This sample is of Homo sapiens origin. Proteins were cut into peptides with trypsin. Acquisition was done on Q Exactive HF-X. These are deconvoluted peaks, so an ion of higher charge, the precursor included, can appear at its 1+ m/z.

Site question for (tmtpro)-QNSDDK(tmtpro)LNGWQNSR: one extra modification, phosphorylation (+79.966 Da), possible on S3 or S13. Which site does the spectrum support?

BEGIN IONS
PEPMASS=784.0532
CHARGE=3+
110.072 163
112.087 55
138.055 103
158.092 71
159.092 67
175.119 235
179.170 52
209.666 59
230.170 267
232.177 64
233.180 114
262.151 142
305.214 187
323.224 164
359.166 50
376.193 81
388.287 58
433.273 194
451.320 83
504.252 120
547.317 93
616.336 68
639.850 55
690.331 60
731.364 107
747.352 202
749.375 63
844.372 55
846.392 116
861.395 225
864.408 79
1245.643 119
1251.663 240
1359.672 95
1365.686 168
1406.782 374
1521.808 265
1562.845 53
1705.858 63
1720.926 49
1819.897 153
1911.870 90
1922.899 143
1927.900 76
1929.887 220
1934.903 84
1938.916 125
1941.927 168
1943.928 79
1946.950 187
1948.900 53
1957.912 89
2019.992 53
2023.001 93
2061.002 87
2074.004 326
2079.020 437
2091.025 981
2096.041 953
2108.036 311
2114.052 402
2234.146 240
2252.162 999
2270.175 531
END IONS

Modification site S3, peptide (tmtpro)-QNS(ph)DDK(tmtpro)LNGWQNSR. Ion evidence (y7 at 861.395, y9 at 1406.782 and y10 at 1521.808) fits S3, not S13.

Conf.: 99%
Assignments: 1406.78 -> y9; 1521.81 -> y10; 175.12 -> y1; 861.40 -> y7; 747.35 -> y6; 433.27 -> b1; 305.21 -> tag ion; 1819.90 -> y13-H3PO4; 262.15 -> y2; 504.25 -> y4; 846.39 -> b5-H3PO4; 731.36 -> b4-H3PO4; 547.32 -> b2; 1957.91 -> b11-NH3; 376.19 -> y3; 158.09 -> y1-NH3; 616.34 -> b3-H3PO4; 159.09 -> imm W; 1705.86 -> y12-H3PO4; 690.33 -> y5; 112.09 -> imm R-NH3; 844.37 -> y7-NH3; 639.85 -> b6-H3PO4²⁺; 1562.85 -> b9-H3PO4; 359.17 -> y3-NH3